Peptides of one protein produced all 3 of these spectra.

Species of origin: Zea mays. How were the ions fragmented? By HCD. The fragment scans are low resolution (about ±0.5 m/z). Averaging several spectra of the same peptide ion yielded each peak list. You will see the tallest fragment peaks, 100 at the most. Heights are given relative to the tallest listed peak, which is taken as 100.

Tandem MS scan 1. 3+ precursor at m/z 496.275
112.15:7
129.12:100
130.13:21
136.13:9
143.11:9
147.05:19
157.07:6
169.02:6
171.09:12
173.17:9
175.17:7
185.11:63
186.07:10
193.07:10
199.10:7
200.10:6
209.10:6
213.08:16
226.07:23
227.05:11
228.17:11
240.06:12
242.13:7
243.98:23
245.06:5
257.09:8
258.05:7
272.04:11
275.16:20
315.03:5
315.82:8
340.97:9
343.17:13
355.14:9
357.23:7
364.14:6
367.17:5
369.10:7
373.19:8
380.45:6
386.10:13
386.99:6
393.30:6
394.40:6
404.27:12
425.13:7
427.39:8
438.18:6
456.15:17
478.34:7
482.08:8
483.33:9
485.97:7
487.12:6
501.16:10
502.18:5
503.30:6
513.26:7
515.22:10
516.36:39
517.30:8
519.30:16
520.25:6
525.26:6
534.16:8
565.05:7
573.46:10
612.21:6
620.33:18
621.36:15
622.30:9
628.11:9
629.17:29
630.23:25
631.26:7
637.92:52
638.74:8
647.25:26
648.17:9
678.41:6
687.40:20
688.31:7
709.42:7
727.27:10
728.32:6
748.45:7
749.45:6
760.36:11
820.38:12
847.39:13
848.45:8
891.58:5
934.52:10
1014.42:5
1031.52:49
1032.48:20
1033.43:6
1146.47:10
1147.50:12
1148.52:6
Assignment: IVKDPSSLQDEKK
Probability correct: 0.99
Close rivals: none
Fragment ions: 129.12 [y1-H2O], 147.05 [y1], 171.09 [b3^2], 185.11 [a2], 213.08 [b2], 275.16 [y2], 355.14 [b7-H2O^2], 364.14 [b7^2], 404.27 [y3], 438.18 [b4-H2O], 456.15 [b4], 516.36 [y9^2], 519.30 [y4], 520.25 [y4 isotope], 525.26 [a5], 637.92 [y11^2], 647.25 [y5], 648.17 [y5 isotope], 687.40 [y12^2], 727.27 [b7], 728.32 [b7 isotope], 760.36 [y6], 847.39 [y7], 848.45 [y7 isotope], 934.52 [y8], 1014.42 [y9-NH3], 1031.52 [y9], 1032.48 [y9 isotope], 1146.47 [y10]

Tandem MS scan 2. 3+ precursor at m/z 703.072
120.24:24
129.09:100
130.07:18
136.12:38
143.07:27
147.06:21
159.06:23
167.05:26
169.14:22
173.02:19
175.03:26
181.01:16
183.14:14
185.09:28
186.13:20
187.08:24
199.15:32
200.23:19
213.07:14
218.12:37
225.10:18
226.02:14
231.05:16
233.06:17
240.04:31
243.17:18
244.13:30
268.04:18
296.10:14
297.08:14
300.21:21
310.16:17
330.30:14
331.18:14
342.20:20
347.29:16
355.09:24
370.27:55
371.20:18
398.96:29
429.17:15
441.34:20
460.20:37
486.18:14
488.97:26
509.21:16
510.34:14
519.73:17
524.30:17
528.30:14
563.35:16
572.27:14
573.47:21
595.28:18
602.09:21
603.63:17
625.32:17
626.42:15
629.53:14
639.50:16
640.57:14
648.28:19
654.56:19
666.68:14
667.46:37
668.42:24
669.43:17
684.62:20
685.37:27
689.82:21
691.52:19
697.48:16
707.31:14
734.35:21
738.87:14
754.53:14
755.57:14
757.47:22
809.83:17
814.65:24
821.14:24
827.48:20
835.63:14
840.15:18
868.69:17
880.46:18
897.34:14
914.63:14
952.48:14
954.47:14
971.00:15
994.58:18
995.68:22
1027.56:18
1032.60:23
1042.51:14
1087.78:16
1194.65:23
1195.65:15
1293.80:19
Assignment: KGAIPSLPTEAEVLQLIEKA
Probability correct: 0.99
Close rivals: none
Fragment ions: 129.09 [b3^2], 169.14 [b2-NH3], 218.12 [y2], 347.29 [y3], 370.27 [b4], 371.20 [b4 isotope], 460.20 [y4], 573.47 [y5], 667.46 [b7], 814.65 [y7], 821.14 [y15^2], 994.58 [b10], 1042.51 [y9], 1194.65 [b12], 1195.65 [b12 isotope], 1293.80 [b13]

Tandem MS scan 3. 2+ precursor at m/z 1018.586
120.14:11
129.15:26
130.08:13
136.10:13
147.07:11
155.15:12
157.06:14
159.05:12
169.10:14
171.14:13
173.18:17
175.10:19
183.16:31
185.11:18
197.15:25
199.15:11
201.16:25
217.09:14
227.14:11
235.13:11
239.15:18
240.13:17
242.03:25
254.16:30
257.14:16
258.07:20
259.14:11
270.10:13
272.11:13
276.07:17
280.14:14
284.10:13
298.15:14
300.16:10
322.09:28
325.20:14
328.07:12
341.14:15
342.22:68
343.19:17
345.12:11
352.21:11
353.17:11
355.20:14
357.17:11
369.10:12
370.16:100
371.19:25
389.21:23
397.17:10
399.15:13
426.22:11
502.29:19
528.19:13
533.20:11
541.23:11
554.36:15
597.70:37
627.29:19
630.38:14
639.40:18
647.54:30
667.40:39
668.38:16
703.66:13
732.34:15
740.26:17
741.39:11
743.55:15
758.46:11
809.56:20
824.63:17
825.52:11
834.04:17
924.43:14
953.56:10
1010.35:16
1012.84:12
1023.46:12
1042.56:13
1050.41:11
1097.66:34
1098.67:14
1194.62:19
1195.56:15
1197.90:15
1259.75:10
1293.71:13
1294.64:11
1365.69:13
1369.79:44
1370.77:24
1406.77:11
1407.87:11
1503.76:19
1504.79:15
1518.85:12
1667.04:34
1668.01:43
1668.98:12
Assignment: KGAIPSLPTEAEVLQLIEK
Probability correct: 0.99
Close rivals: none
Fragment ions: 147.07 [y1], 169.10 [b2-NH3], 239.15 [b3-H2O], 257.14 [b3], 276.07 [y2], 342.22 [a4], 352.21 [b4-H2O], 353.17 [b4-NH3], 370.16 [b4], 389.21 [y3], 502.29 [y4], 554.36 [b6], 597.70 [b12^2], 630.38 [y5], 639.40 [a7], 667.40 [b7], 668.38 [b7 isotope], 743.55 [y6], 834.04 [y15^2], 953.56 [y8-H2O], 1042.56 [y9], 1194.62 [b12], 1195.56 [b12 isotope], 1293.71 [b13], 1294.64 [b13 isotope], 1369.79 [y12], 1370.77 [y12 isotope], 1406.77 [b14], 1407.87 [b14 isotope], 1667.04 [y15], 1668.01 [y15 isotope]

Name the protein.
Fructokinase-1 (FRK1, Q6XZ79).

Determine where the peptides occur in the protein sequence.
IVKDPSSLQDEKK (273-285), KGAIPSLPTEAEVLQLIEK (304-322), KGAIPSLPTEAEVLQLIEKA (304-323).

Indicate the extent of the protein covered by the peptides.
33 of 323 residues covered (10%).